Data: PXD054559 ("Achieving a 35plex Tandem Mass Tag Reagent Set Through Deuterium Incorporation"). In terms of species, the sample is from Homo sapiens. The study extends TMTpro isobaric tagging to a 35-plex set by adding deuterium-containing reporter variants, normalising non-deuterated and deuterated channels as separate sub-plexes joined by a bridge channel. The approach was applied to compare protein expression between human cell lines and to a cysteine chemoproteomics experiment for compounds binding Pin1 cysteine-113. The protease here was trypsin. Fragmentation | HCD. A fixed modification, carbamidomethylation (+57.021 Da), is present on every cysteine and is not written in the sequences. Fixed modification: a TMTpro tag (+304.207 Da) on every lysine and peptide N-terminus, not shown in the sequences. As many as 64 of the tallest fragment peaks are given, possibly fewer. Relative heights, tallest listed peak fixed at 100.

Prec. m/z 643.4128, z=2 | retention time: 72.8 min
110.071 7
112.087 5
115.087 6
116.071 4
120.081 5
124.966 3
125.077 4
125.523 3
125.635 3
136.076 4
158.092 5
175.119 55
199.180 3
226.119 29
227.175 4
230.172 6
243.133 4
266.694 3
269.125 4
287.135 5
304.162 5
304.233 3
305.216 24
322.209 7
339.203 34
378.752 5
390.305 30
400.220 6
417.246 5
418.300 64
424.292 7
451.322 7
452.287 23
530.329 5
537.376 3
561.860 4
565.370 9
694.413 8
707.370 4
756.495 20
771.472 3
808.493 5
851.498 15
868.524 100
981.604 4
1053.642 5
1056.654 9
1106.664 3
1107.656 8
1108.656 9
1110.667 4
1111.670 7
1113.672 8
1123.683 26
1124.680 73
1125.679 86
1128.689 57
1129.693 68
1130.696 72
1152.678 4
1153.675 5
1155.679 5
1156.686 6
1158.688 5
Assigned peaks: {"y1 +R": 175.119, "y2 +E": 304.162, "y3 +L": 417.246, "y4 +L": 530.329, "y5++ +L": 322.209, "y6 +Q": 771.472, "y7 +P": 868.524, "b1 +I": 418.300, "b4 +PQL": 756.495, "y1-NH3": 158.092, "y2-NH3": 287.135, "y3-NH3": 400.220, "y7-NH3": 851.498, "a1": 390.305, "internal PQL": 339.203, "internal PQLL": 452.287, "internal PQLLL": 565.370, "internal PQLLLE": 694.413, "imm. R-NH3": 112.087, "intact tag": 305.216}
Top candidate: IPQLLLER
Match confidence: 99%
Modifications: only the fixed ones
Elemental formula: C53[13C]7H105N13[15N]2O15
Calculated monoisotopic mass: 1284.8090 Da
Precursor mass error: +1.6 ppm
Explained intensity: 42%
Bond coverage: 7 of 7
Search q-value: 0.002
Source protein: ATP-dependent RNA helicase DHX30 (DHX30, Q7L2E3)
Position in protein: 467-474
Taxon: Homo sapiens
Neutral mass: 1284.811 Da